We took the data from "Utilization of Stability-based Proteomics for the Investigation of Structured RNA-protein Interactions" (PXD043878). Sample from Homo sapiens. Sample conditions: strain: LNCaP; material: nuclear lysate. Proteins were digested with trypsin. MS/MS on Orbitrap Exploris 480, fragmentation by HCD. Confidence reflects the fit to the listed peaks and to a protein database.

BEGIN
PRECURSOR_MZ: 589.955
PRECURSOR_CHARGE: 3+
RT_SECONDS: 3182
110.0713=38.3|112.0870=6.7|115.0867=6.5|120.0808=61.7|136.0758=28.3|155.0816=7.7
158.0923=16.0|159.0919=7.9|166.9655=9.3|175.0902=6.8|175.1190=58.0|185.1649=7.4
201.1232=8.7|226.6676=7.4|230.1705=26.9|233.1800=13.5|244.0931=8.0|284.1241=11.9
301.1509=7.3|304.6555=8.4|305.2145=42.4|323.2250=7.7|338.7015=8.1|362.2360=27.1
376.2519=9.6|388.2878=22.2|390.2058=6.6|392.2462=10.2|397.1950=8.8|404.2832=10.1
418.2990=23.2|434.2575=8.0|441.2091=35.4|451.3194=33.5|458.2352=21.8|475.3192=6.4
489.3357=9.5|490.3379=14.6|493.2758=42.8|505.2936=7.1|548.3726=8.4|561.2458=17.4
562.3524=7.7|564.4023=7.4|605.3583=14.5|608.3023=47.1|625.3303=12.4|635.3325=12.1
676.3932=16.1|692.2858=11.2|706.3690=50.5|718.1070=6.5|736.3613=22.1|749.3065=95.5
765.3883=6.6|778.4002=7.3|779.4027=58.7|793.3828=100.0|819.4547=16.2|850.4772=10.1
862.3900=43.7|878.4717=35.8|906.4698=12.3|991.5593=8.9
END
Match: (+304.21)-GMDQGLLGMCPGER
P(correct): 0.99
Modified residues: a TMTpro tag on the N-terminus
Molecular formula: C66[13C]7H123N19[15N]2O23S3
Source protein: Peptidyl-prolyl cis-trans isomerase FKBP10 (FKBP10, Q96AY3)
Location: 213-226
Peak identities: 112.0870: Imm-R-NH3, 155.0816: int(PG), 158.0923: y1-NH3, 175.1190: y1, 244.0931: int(DQ), 284.1241: int(PGE), 305.2145: whole tag, 362.2360: b1, 441.2091: y4-NH3, 458.2352: y4, 493.2758: b2, 561.2458: y5, 608.3023: b3, 692.2858: y6, 736.3613: b4, 749.3065: y7, 765.3883: a5, 793.3828: b5, 862.3900: y8, 878.4717: a6, 906.4698: b6